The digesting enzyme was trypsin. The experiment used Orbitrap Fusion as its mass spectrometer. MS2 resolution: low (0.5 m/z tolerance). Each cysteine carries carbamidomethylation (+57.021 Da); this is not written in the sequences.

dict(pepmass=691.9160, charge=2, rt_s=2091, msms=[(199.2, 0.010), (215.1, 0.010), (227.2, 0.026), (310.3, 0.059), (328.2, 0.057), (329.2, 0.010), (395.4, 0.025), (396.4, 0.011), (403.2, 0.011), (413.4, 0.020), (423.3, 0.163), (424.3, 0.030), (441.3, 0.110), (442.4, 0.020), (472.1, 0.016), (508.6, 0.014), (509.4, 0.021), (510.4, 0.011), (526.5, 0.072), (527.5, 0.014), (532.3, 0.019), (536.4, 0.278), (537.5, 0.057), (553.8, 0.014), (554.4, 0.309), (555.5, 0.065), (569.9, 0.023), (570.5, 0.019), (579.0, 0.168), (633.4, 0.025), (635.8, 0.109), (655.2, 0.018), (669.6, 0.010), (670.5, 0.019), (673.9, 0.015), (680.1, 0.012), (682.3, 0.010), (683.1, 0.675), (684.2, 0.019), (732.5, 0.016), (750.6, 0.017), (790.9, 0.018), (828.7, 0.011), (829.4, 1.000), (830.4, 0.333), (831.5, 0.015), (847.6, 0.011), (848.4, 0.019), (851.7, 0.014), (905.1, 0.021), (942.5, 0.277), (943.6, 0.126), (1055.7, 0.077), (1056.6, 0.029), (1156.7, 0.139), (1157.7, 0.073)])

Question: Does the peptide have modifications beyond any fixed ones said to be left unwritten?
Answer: No, nothing to report.

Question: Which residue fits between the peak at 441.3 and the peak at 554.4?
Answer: Difference 113.1, in line with leucine or isoleucine (L/I) (residue mass 113.1).

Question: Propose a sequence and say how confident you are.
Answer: LLTILPVTELDR
ID confidence: confident, 99%

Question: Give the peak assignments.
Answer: {"227.2": "b2", "310.3": "b3-H2O", "328.2": "b3", "403.2": "y3", "413.4": "a4", "423.3": "b4-H2O", "441.3": "b4", "442.4": "b4 isotope", "526.5": "a5", "532.3": "y4", "536.4": "b5-H2O", "537.5": "b5-H2O isotope", "554.4": "b5", "555.5": "b5 isotope", "569.9": "y10-H2O++", "579.0": "y10++", "635.8": "y11++", "683.1": "precursor-H2O++", "750.6": "b7", "829.4": "y7", "830.4": "y7 isotope", "942.5": "y8", "943.6": "y8 isotope", "1055.7": "y9", "1056.6": "y9 isotope", "1156.7": "y10", "1157.7": "y10 isotope"}